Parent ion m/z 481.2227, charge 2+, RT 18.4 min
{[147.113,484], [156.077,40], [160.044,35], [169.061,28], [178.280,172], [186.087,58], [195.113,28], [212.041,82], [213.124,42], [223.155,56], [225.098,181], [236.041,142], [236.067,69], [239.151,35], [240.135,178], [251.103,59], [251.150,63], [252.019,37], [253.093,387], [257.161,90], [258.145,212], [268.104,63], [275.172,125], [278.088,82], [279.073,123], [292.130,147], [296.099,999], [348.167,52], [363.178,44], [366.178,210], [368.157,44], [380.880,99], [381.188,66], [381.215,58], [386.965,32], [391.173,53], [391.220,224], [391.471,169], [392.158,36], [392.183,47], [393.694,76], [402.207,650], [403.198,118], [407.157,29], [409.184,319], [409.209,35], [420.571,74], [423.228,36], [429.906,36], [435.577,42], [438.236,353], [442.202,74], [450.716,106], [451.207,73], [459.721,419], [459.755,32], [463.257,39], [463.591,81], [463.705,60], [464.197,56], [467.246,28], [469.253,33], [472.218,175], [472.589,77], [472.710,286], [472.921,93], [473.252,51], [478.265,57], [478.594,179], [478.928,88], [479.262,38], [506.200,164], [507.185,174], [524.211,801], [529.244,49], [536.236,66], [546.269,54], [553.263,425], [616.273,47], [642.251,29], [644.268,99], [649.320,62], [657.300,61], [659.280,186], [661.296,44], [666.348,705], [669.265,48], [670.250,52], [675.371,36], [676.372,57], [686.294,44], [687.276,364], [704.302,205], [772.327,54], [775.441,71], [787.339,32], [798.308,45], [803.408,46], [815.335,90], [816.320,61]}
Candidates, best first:
1. [Carbamyl]-DHIDYQK	0.90
Chemical formula: C41H60N12O15 | Calculated mass: 960.4301 Da | Bond coverage: 6 of 6 | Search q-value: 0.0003 | Protein match: E3 SUMO-protein ligase ZNF451 (ZNF451, Q9Y4E5) | Location: 69-75 | Organism: Homo sapiens | Residues the ladder does not order: none
Peak labels: {"y1": 147.113, "int HI-CO": 223.155, "int HI": 251.150, "y2-H2O": 257.161, "y2-NH3": 258.145, "a2": 268.104, "y2": 275.172, "b2-H2O": 278.088, "int YQ": 292.130, "b2": 296.099, "int HID": 366.178, "a3": 381.188, "b3-H2O": 391.173, "int IDY": 392.183, "y6-NH3++": 393.694, "y6++": 402.207, "int DYQ": 407.157, "b3": 409.184, "y3": 438.236, "precursor-H2O++": 472.218, "precursor-NH3++": 472.710, "b4-H2O": 506.200, "b4": 524.211, "int HIDY": 529.244, "y4-NH3": 536.236, "y4": 553.263, "y5-NH3": 649.320, "a5": 659.280, "y5": 666.348, "b5-H2O": 669.265, "b5": 687.276, "a6": 787.339, "b6-NH3": 798.308, "y6": 803.408, "b6": 815.335}

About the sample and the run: The study covers Homo sapiens and Mus musculus. Conditions of this sample: genotype: JMJD5 wild type. enzyme=trypsin. Recorded with HCD fragmentation (instrument: Orbitrap Fusion Lumos).